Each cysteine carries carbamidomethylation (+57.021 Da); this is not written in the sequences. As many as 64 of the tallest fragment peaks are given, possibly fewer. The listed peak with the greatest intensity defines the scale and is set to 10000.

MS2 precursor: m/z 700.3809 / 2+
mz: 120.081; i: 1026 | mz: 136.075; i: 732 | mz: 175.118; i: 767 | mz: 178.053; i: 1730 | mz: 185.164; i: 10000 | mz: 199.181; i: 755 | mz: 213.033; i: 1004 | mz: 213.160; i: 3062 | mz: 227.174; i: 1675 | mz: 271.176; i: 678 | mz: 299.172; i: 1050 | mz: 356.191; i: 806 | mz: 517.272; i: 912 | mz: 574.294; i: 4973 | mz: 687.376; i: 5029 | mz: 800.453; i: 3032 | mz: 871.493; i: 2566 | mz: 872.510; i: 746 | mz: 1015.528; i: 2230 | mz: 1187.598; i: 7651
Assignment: VLGDGSALLGGSPTR (0.99)
Modified residues: none | Formula: C59H102N18O21 | Mass error: +0.4 ppm | Share of listed intensity explained: 82% | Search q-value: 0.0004 | Measured neutral mass: 1398.747 Da | Stretches of unproven order: V1-L2, G3-S6, G11-T14
Fragment matches:
- y1, 175.12
- a2, 185.16
- int(LL-CO), 199.18
- b2, 213.16
- int(LL), 227.17
- y3-NH3, 356.19
- y5, 517.27
- y6, 574.29
- y7, 687.38
- y8, 800.45
- y9, 871.49
- y13, 1187.60

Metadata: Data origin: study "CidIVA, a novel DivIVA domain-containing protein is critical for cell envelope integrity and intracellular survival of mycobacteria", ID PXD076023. Recorded for this sample: organism: Mycobacterium smegmatis; material: cell lysate immunoprecipitate; treatment: anti-FLAG pull-down; time: 12 h growth. Enzyme used for proteolysis: trypsin. Instrument: orbitrap, HCD.